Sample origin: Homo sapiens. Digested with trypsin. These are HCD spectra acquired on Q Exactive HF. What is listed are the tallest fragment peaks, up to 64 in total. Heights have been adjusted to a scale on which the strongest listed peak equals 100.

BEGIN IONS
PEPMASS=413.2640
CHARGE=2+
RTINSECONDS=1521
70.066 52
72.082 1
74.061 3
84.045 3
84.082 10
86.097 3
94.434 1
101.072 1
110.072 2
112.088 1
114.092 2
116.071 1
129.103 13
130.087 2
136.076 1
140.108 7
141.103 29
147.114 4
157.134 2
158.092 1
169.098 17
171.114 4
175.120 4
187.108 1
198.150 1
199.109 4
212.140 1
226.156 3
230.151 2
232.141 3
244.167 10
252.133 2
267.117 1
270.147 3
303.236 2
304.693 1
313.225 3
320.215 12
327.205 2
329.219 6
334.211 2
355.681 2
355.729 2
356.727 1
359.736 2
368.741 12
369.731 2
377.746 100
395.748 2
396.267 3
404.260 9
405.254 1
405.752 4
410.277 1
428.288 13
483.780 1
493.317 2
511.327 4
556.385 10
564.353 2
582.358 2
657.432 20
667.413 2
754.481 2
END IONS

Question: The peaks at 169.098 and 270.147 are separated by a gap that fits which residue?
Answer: A difference of 101.049 is observed; it matches threonine (T), residue mass 101.048.

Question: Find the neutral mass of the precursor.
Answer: Neutral mass = 2 × (m/z − 1.00728) = 824.513 Da.

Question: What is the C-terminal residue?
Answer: K, lysine.

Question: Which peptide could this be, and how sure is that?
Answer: APTKK(+56.03)PK (fairly confident)

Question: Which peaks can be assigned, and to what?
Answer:
- 70.066: imm(P)
- 74.061: imm(T)
- 84.082: imm(K-NH3)
- 129.103: y1-H2O
- 130.087: y1-NH3
- 141.103: a2
- 147.114: y1
- 169.098: b2
- 171.114: internal-PT-CO
- 199.109: internal-PT
- 212.140: internal-TK-H2O
- 226.156: y2-H2O
- 230.151: internal-TK
- 244.167: y2
- 252.133: b3-H2O
- 270.147: b3
- 313.225: internal-KK(+56.03)
- 320.215: y5-H2O 2+
- 327.205: internal-PTK
- 329.219: y5 2+
- 368.741: y6-H2O 2+
- 377.746: y6 2+
- 404.260: p-H2O 2+
- 410.277: y3-H2O
- 428.288: y3
- 511.327: internal-PTKK(+56.03)
- 556.385: y4
- 564.353: b5-H2O
- 582.358: b5
- 657.432: y5
- 754.481: y6

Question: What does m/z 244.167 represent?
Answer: m/z: 244.167 | Ion: y2 | Description: the last 2 residues (PK), charge 1+

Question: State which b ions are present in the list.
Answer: b2, b3 and b5.

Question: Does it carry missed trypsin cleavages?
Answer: 1 missed: after K4.